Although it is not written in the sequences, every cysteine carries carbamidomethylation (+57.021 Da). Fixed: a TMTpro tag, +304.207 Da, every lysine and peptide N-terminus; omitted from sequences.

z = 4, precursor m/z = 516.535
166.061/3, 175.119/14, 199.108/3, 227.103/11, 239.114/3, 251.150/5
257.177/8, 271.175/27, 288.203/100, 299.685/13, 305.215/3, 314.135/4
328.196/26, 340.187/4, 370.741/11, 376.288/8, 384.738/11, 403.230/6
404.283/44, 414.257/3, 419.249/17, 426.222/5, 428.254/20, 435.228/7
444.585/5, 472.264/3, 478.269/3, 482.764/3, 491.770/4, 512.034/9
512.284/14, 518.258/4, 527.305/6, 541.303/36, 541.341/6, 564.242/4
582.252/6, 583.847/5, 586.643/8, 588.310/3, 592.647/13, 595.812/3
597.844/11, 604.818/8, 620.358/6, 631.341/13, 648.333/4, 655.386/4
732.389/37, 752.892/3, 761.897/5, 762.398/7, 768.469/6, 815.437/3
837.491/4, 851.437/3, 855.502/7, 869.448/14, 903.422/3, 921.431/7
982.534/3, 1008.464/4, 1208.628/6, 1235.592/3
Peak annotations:
y1 +R 175.119
y2 +I 288.203
y3 +D 403.230
y4 +D 518.258
y5 +L 631.341
y6 +T 732.389
y7 +H 869.448
y7^2 435.228
y8 +I 982.534
y8^2 491.770
y10 +PE 1208.628
y10^2 604.818
y11^2 +S 648.333
y14^2 +GGL 761.897
b1 +V 404.283
b2 +H 541.341
b2^2 271.175
b3^2 +G 299.685
b4 +G 655.386
b4^2 328.196
b5 +L 768.469
b5^2 384.738
b6 +S 855.502
b6^2 428.254
b8^2 +PE 541.303
b9^2 +I 597.844
b10^3 +H 444.585
b11^3 +T 478.269
b14^3 +LDD 592.647
y7-18 851.437
y7-18^2 426.222
y8-18^2 482.764
y10-18^2 595.812
y14-18^2 752.892
b6-18 837.491
b6-18^2 419.249
a1 376.288
p-18^4 512.034
p-17^4 512.284
internal PE-28 199.108
internal PE 227.103
internal HT 239.114
internal IH 251.150
internal SPE 314.135
internal PEI 340.187
cleaved tag 305.215
y14^2+i 762.398
Best hit: VHGGLSPEIHTLDDIR 0.99
Share of listed intensity explained: 87% | Cleavages seen: 14 of 15 | Species: Mus musculus | Neutral mass: 2062.111 Da | Stretches of unproven order: P7-E8

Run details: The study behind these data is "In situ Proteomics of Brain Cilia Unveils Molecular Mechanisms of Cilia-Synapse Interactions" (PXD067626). Source organism: Mus musculus. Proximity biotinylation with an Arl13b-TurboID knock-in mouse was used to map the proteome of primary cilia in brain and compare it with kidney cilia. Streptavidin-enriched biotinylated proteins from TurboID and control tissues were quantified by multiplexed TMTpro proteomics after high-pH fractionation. Experimental condition: extract: streptavidin-enriched biotinylated proteins; fraction: fraction 5. Proteins were cut into peptides with trypsin. Fragmented by HCD.